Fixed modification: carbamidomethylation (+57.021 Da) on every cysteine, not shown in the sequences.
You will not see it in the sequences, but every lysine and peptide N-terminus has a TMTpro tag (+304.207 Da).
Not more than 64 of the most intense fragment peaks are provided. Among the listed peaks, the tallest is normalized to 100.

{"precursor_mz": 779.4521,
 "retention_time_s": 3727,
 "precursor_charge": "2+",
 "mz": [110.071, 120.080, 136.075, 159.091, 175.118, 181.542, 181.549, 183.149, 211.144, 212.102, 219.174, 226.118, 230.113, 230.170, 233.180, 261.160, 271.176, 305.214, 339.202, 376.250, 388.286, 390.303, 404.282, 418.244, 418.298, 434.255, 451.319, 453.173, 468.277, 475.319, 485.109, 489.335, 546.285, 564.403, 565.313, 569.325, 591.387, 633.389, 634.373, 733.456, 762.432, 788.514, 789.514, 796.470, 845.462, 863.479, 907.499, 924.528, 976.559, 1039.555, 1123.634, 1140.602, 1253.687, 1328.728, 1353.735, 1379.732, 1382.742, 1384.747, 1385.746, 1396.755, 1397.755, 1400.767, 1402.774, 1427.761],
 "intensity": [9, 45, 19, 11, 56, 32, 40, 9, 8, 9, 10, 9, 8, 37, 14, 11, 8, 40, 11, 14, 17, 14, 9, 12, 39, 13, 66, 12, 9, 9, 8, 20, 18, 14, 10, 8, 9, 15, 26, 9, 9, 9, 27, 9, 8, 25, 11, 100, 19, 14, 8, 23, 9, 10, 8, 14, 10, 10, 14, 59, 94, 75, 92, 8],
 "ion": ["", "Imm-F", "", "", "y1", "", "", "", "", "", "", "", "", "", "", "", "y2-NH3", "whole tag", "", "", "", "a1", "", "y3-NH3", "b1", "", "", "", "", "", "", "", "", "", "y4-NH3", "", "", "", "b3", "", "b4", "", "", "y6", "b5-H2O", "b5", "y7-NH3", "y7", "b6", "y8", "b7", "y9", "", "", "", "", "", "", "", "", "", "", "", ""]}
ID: LTDQTLFFLR, probability 99%
Formula: C67[13C]7H117N15[15N]2O19
Matched intensity: 34%
Backbone bonds with an ion: 8 of 9
From protein: Lysine-specific demethylase 2A (Kdm2a, P59997)
Location: 1106-1115
Organism: Mus musculus

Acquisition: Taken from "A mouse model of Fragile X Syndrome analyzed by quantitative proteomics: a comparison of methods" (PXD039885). The biological material was derived from Mus musculus. Sample details: material: cerebellum; tmt mix: wild type and Fmr1 knockout. Digest: trypsin. Instrument: Orbitrap Eclipse, HCD.